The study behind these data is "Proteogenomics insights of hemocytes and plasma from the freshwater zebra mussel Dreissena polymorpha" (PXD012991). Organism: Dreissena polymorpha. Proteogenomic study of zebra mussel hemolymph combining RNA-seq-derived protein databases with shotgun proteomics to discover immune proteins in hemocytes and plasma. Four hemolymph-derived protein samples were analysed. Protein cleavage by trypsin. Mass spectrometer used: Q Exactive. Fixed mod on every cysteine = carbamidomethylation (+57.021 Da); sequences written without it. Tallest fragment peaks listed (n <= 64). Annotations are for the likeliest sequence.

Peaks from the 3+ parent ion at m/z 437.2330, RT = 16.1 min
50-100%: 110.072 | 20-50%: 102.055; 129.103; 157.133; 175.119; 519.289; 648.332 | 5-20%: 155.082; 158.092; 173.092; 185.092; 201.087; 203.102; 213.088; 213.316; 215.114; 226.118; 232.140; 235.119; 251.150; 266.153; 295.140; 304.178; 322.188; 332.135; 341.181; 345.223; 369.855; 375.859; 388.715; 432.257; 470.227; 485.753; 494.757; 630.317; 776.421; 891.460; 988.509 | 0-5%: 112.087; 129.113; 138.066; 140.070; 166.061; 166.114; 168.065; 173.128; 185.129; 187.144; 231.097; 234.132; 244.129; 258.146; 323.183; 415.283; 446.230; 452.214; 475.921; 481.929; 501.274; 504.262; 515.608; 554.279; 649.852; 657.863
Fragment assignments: 102.055 = E immonium, 110.072 = H immonium, 112.087 = R-NH3 immonium, 129.113 = R immonium, 157.133 = a2, 158.092 = y1-NH3, 175.119 = y1, 185.092 = internal PD-CO, 185.129 = b2, 213.088 = internal PD, 215.114 = y2-NH3, 232.140 = y2, 235.119 = internal HP, 244.129 = internal DK, 251.150 = internal LH, 258.146 = internal KE, 304.178 = b3-H2O, 322.188 = b3, 341.181 = internal PDK, 345.223 = y3, 375.859 = y10^3+, 388.715 = y7^2+, 432.257 = y4, 446.230 = y8^2+, 470.227 = internal PDKE, 485.753 = y9-H2O^2+, 494.757 = y9^2+, 501.274 = y5-H2O, 519.289 = y5, 554.279 = y10-H2O^2+, 630.317 = y6-H2O, 648.332 = y6, 776.421 = y7, 891.460 = y8, 988.509 = y9
Peptide call: ALHPDKESSIGR [almost certain, 99%]
Mods: none; Error: -1.1 ppm; Bond coverage: 10 of 11; Order not fixed by the main ion series: A1-L2